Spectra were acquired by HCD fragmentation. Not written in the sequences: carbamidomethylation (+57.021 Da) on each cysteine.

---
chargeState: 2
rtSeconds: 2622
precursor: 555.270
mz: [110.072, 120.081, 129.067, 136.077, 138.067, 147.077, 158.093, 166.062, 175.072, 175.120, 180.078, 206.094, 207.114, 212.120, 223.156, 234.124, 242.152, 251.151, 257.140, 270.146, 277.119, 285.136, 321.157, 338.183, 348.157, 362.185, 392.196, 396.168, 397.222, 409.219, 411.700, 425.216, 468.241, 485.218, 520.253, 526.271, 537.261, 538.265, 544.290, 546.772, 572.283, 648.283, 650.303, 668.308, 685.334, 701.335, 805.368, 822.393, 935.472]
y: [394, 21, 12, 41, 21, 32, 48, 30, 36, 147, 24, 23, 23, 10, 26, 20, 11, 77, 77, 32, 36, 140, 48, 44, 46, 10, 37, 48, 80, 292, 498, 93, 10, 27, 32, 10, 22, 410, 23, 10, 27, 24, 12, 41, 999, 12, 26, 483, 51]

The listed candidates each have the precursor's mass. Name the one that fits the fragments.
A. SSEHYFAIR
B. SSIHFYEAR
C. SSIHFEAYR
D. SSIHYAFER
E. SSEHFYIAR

Option C: SSIHFEAYR.

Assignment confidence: 0.90
Fragment assignments: imm(H) at 110.072, imm(F) at 120.081, imm(Y) at 136.077, a2 at 147.077, y1-NH3 at 158.093, b2 at 175.072, y1 at 175.120, internal-IH-CO at 223.156, internal-IH at 251.151, internal-HF-CO at 257.140, b3-H2O at 270.146, internal-FE at 277.119, internal-HF at 285.136, y2-NH3 at 321.157, y2 at 338.183, internal-FEA at 348.157, y3-NH3 at 392.196, a4 at 397.222, y3 at 409.219, y6(2+) at 411.700, b4 at 425.216, y7(2+) at 468.241, internal-HFEA at 485.218, y4-H2O at 520.253, y4 at 538.265, a5 at 544.290, b5 at 572.283, y5-NH3 at 668.308, y5 at 685.334, b6 at 701.335, y6-NH3 at 805.368, y6 at 822.393, y7 at 935.472